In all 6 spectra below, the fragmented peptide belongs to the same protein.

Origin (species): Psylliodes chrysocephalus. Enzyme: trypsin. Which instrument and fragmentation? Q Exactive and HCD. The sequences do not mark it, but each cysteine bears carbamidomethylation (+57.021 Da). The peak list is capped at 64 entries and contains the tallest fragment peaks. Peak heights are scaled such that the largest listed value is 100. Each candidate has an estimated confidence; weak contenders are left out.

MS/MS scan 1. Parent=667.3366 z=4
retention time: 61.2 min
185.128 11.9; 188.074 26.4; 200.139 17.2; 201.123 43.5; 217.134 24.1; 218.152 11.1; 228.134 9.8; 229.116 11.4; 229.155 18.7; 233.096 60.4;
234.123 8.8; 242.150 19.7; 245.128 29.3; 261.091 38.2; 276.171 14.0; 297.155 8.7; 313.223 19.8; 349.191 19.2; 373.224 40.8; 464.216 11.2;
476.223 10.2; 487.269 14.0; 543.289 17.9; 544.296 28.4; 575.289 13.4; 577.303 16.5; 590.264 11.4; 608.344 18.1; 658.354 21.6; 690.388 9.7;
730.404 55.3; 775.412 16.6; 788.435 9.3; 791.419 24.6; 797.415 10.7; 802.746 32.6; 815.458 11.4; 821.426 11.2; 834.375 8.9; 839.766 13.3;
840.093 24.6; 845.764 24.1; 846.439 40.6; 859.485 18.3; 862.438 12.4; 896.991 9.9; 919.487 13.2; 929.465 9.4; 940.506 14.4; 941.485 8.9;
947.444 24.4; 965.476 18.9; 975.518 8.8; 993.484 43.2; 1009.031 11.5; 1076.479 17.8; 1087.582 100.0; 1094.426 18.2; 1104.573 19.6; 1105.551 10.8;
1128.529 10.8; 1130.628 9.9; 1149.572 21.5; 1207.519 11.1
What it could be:
1) MENFQHSYGLPFKPAQTLLDMAK (prob. 99%)
Marked peaks: 200.14 = y2-H2O; 201.12 = y2-NH3; 217.13 = int(PF-CO); 218.15 = y2; 229.12 = int(LD); 233.10 = a2; 245.13 = int(PF); 261.09 = b2; 276.17 = int(FK); 297.16 = int(PAQ); 349.19 = y3; 373.22 = int(PFK); 464.22 = y4; 487.27 = y13³⁺; 544.30 = y10²⁺; 577.30 = y5; 608.34 = y11²⁺; 690.39 = y6; 730.40 = y13²⁺; 802.75 = y21³⁺; 815.46 = y15²⁺; 845.76 = y22³⁺; 896.99 = y16²⁺; 919.49 = y8; 940.51 = y17²⁺; 1009.03 = y18²⁺; 1087.58 = y10; 1094.43 = b9; 1207.52 = b10
Probably co-isolated: ALGVM(ox)ASLVWDR, 2+, precursor 667.35. Ions: 185.13 = b2; 242.15 = b3; 476.22 = y3; 775.41 = y6; 993.48 = y8; 1149.57 = y10

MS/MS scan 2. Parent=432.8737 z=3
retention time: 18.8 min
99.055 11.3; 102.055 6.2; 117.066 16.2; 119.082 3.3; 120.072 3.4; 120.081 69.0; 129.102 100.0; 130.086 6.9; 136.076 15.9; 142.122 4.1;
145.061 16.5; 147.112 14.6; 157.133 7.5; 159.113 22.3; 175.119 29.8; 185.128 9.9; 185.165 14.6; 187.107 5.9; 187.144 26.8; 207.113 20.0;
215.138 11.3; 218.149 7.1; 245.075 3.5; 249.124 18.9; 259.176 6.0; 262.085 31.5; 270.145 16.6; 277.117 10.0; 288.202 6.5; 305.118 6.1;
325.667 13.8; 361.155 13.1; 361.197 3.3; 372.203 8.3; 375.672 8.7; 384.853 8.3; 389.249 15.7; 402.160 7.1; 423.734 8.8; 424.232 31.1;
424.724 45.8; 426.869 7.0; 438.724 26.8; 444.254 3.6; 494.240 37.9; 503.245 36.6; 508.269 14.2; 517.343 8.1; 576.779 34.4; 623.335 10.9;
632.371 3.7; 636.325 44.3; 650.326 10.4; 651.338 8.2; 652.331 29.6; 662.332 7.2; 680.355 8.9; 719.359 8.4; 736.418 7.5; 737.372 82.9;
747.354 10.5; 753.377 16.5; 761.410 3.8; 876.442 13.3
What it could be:
1) GSFEDEDKTLR (prob. 99%)
Marked peaks: 102.06 = imm E; 117.07 = a2; 120.08 = imm F; 145.06 = b2; 175.12 = y1; 259.18 = y4²⁺; 288.20 = y2; 372.20 = y6-H2O²⁺; 384.85 = y9³⁺; 389.25 = y3; 426.87 = parent-H2O³⁺; 438.72 = y7²⁺; 494.24 = y8-H2O²⁺; 503.25 = y8²⁺; 517.34 = y4; 576.78 = y9²⁺; 632.37 = y5; 761.41 = y6; 876.44 = y7

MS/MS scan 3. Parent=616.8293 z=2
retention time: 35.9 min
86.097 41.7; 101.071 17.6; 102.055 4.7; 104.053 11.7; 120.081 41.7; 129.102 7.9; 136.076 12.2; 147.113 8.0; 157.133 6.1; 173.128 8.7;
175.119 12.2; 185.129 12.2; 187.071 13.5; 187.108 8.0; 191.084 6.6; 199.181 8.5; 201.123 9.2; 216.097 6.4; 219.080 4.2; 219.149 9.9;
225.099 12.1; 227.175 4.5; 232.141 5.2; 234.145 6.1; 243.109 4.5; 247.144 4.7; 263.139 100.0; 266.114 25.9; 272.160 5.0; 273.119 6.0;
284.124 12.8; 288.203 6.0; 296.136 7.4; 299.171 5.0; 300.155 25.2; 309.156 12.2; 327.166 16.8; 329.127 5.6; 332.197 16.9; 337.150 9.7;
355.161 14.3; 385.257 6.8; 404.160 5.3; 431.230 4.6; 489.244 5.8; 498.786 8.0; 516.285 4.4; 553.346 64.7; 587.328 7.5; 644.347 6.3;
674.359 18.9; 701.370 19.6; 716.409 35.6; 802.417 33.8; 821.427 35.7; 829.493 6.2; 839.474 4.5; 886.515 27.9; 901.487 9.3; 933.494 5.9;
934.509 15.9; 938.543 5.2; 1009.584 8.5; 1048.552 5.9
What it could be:
1) MSQGLYPAPLR (prob. 99%)
Marked peaks: 86.10 = imm L/I; 101.07 = imm Q; 104.05 = imm M; 136.08 = imm Y; 175.12 = y1; 191.08 = a2; 219.08 = b2; 273.12 = int(SQG); 288.20 = y2; 299.17 = int(QGL); 329.13 = b3-H2O; 385.26 = y3; 404.16 = b4; 431.23 = int(GLYP); 553.35 = y5; 716.41 = y6; 829.49 = y7; 886.52 = y8

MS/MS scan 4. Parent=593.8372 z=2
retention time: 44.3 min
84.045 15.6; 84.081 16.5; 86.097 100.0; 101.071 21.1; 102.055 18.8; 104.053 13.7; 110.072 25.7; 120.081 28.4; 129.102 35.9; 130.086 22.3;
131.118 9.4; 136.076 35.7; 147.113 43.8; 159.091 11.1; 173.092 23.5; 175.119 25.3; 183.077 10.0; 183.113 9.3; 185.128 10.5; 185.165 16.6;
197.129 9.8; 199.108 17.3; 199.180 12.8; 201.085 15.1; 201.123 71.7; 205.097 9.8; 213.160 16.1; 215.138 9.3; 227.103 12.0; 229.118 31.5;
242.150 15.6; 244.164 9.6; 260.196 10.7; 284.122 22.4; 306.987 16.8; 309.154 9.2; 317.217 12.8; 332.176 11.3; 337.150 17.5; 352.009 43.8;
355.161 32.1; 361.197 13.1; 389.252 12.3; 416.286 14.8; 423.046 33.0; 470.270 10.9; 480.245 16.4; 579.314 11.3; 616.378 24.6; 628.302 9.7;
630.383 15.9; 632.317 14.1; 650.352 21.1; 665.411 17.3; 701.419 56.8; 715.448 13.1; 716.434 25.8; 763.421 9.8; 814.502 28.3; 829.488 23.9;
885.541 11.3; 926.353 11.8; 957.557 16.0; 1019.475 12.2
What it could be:
1) EATAIAVDVGLK (prob. 99%)
Marked peaks: 84.05 = imm E-H2O; 84.08 = imm K-NH3; 86.10 = imm L/I; 102.06 = a1; 129.10 = y1-H2O; 130.09 = y1-NH3; 147.11 = y1; 173.09 = a2; 183.08 = b2-H2O; 201.09 = b2; 260.20 = y2; 284.12 = b3-H2O; 317.22 = y3; 355.16 = b4-H2O; 416.29 = y4; 630.38 = y6; 701.42 = y7; 814.50 = y8; 885.54 = y9
Probably co-isolated: DLQNVNITLR, 2+, precursor 593.33. Ions: 175.12 = y1; 229.12 = b2; 389.25 = y3; 616.38 = y5; 715.45 = y6; 829.49 = y7

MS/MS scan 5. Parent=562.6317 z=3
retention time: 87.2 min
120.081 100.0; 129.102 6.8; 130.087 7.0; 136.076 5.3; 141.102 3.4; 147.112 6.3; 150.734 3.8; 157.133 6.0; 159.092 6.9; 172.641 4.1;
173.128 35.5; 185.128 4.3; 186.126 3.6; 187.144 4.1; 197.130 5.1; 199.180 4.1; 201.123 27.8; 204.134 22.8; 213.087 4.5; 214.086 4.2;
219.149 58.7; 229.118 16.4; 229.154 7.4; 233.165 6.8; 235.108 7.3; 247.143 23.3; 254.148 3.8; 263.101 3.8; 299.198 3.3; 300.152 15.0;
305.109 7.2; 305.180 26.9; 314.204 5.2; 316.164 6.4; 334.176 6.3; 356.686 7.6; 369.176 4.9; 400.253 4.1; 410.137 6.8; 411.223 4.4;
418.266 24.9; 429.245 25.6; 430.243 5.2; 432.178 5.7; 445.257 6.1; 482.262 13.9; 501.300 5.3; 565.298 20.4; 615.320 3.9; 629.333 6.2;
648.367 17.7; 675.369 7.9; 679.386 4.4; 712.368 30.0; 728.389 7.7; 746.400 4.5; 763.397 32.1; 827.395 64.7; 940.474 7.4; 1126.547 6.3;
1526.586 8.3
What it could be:
1) FVSILDALDFM(ox)LTGK (prob. 99%)
Marked peaks: 120.08 = imm F; 129.10 = y1-H2O; 130.09 = y1-NH3; 147.11 = y1; 157.13 = int(AL-CO); 185.13 = int(AL); 201.12 = y4-NH3²⁺; 204.13 = y2; 219.15 = a2; 229.12 = int(LD); 235.11 = int(DF-CO); 247.14 = b2; 263.10 = int(DF); 300.15 = int(LDA); 305.18 = y3; 314.20 = int(SIL); 316.16 = b3-H2O; 334.18 = b3; 356.69 = y6²⁺; 400.25 = y4-H2O; 410.14 = int(DFM(ox)); 418.27 = y4; 429.25 = b4-H2O; 501.30 = y5-CH4SO; 565.30 = y5; 648.37 = y6-CH4SO; 675.37 = b6; 712.37 = y6; 728.39 = b7-H2O; 746.40 = b7; 763.40 = y7-CH4SO; 827.40 = y7; 940.47 = y8; 1126.55 = y10

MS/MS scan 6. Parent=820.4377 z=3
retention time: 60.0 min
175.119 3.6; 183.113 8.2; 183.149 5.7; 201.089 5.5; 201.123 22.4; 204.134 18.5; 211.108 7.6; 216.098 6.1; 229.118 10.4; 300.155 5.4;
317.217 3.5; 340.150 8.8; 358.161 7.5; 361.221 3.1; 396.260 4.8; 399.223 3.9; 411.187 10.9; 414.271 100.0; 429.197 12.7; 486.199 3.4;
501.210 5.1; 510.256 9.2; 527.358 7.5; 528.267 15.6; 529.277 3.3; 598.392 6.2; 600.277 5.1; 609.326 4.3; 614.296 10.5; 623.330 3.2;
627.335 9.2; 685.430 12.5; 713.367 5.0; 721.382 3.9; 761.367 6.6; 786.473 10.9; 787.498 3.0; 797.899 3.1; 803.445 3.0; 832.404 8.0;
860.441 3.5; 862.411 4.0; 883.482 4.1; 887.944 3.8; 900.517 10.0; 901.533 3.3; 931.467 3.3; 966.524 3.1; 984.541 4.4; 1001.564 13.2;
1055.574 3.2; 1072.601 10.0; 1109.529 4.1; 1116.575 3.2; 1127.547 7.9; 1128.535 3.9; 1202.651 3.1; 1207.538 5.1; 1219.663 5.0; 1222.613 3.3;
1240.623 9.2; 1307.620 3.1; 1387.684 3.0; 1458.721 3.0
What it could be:
1) EVEAVVKPDCIFATNTSAIPIGK (prob. 90%)
Marked peaks: 201.09 = int(EA); 201.12 = a2; 204.13 = y2; 211.11 = b2-H2O; 216.10 = int(TN); 229.12 = b2; 300.16 = int(VEA); 317.22 = y3; 340.15 = b3-H2O; 358.16 = b3; 396.26 = y4-H2O; 399.22 = int(VEAV); 411.19 = b4-H2O; 414.27 = y4; 429.20 = b4; 486.20 = int(PDCI); 501.21 = int(KPDC); 510.26 = b5-H2O; 527.36 = y5; 528.27 = b5; 598.39 = y6; 609.33 = b6-H2O; 627.34 = b6; 685.43 = y7; 786.47 = y8; 883.48 = y9-NH3; 887.94 = b16²⁺; 900.52 = y9; 966.52 = y18²⁺; 984.54 = y10-NH3; 1001.56 = y10; 1055.57 = y11-NH3; 1072.60 = y11; 1109.53 = b10-H2O; 1127.55 = b10; 1202.65 = y12-NH3; 1219.66 = y12; 1222.61 = b11-H2O; 1240.62 = b11; 1387.68 = b12; 1458.72 = b13

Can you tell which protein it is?
Trifunctional enzyme subunit alpha, mitochondrial (PSYICH_LOCUS4018, A0A9P0CMP8).

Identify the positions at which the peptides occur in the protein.
FVSILDALDFMLTGK (186-200), MSQGLYPAPLR (288-298), EVEAVVKPDCIFATNTSAIPIGK (456-478), EATAIAVDVGLK (515-526), GSFEDEDKTLR (660-670), MENFQHSYGLPFKPAQTLLDMAK (727-749).

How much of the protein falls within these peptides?
95 of 758 residues; coverage 13%.